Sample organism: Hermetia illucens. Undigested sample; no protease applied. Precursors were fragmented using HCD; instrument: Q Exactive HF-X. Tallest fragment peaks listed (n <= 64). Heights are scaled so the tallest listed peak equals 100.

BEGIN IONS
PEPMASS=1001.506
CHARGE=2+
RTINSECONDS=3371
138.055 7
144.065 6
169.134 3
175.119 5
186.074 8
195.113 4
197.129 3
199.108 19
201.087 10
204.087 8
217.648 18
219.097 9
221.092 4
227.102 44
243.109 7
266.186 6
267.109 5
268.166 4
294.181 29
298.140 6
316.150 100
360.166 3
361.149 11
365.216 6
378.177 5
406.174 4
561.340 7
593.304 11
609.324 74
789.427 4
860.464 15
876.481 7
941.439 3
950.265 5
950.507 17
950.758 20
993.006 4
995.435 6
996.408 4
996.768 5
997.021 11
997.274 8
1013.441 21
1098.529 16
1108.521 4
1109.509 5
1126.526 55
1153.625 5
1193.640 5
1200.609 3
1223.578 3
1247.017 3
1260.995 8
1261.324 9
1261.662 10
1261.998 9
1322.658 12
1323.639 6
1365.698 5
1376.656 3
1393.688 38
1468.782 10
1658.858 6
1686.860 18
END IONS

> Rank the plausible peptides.
ANGYQPTGSHIPVAPPVPEA
Match probability: 0.99
Runners-up: none

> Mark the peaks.
169.134 is int PV-CO, 195.113 is int PP, 197.129 is int PV, 199.108 is int PT, 201.087 is y2-H2O, 219.097 is y2, 221.092 is int GY, 227.102 is int PE, 243.109 is b3, 268.166 is int PVA, 294.181 is int PPV, 298.140 is y3-H2O, 316.150 is y3, 365.216 is int PVAP, 378.177 is a4, 406.174 is b4, 561.340 is int PVAPPV, 593.304 is int PTGSHI, 609.324 is y6, 876.481 is y9, 995.435 is b10-H2O, 996.408 is b10-NH3, 1013.441 is b10, 1098.529 is a11, 1108.521 is b11-H2O, 1109.509 is b11-NH3, 1126.526 is b11, 1223.578 is b12, 1322.658 is b13, 1365.698 is a14, 1376.656 is b14-NH3, 1393.688 is b14, 1468.782 is y15, 1658.858 is a17, 1686.860 is b17

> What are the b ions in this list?
b3, b4, b10, b11, b12, b13, b14 and b17.

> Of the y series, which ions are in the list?
y2, y3, y6, y9 and y15.

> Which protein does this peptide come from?
Uncharacterized protein (HERILL_LOCUS5470, A0A7R8UKM0), residues 81 to 100.

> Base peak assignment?
m/z: 316.150 | Ion: y3 | Description: the last 3 residues (PEA), charge 1+